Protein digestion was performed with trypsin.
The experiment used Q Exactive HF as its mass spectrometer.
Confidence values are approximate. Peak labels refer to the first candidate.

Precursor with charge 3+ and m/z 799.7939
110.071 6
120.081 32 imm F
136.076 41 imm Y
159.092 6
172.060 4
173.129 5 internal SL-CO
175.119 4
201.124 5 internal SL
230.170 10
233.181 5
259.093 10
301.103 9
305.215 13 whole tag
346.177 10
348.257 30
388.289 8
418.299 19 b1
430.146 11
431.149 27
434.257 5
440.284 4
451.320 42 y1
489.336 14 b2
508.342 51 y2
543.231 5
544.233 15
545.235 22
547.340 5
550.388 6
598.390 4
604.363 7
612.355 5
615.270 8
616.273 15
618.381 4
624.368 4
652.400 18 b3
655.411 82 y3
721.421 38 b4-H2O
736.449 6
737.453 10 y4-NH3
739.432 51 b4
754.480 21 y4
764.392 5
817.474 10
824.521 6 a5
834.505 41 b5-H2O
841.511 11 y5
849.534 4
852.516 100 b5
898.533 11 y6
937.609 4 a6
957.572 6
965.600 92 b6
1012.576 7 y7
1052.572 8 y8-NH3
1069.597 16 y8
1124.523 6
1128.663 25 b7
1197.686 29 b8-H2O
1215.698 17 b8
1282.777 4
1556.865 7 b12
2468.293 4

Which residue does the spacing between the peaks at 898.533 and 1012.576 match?
gap=114.043; residue=asparagine (N); residue mass=114.043

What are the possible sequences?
{"(tmtpro)-IAYSLLYSIGNGSVFGK(tmtpro)": "firm, 99%"}

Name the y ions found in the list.
y1, y2, y3, y4, y5, y6, y7 and y8.

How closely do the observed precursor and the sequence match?
Theoretical m/z 799.7940; mass error -0.1 ppm.

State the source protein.
Malate dehydrogenase, cytoplasmic (Mdh1, O88989), residues 16 to 32.